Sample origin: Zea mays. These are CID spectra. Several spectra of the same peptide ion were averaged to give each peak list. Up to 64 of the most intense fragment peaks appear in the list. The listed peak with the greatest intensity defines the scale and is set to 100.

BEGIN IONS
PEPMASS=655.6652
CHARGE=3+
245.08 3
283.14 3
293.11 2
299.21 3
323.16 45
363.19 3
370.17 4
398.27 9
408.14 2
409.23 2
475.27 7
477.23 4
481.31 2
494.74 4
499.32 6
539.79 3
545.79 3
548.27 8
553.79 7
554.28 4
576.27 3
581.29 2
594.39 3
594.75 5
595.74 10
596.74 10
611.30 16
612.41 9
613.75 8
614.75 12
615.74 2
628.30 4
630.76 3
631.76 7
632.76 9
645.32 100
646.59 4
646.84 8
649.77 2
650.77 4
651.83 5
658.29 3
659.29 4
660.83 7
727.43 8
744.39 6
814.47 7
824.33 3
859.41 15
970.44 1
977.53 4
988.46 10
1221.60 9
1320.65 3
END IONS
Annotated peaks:
* 363.19 = y(3)
* 477.23 = y(4)
* 548.27 = y(5)
* 645.32 = y(6)
* 323.16 = y(6)^2+
* 744.39 = y(7)
* 859.41 = y(8)
* 988.46 = y(9)
* 494.74 = y(9)^2+
* 576.27 = y(10)^2+
* 299.21 = b(3)
* 398.27 = b(4)
* 499.32 = b(5)
* 612.41 = b(6)
* 727.43 = b(7)
* 814.47 = b(8)
* 977.53 = b(9)
* 553.79 = b(10)^2+
* 1221.60 = b(11)
* 611.30 = b(11)^2+
* 1320.65 = b(12)
* 660.83 = b(12)^2+
* 628.30 = y(6)-NH3
* 970.44 = y(9)-H2O
* 481.31 = b(5)-H2O
* 594.39 = b(6)-H2O
* 651.83 = b(12)-H2O^2+
* 245.08 = int. ED
* 283.14 = int. PAN
* 293.11 = int. YE
* 370.17 = int. PANS
* 408.14 = int. YED
* 554.28 = b(10)^2+ isotope
Peptide call: AKVVTIDSYEDVPANSEK
ID confidence: almost certain
Modified residues: none
Monoisotopic mass: 1963.9739 Da
Intensity explained: 74%
Order not fixed by the main ion series: A1-V3, S16-K18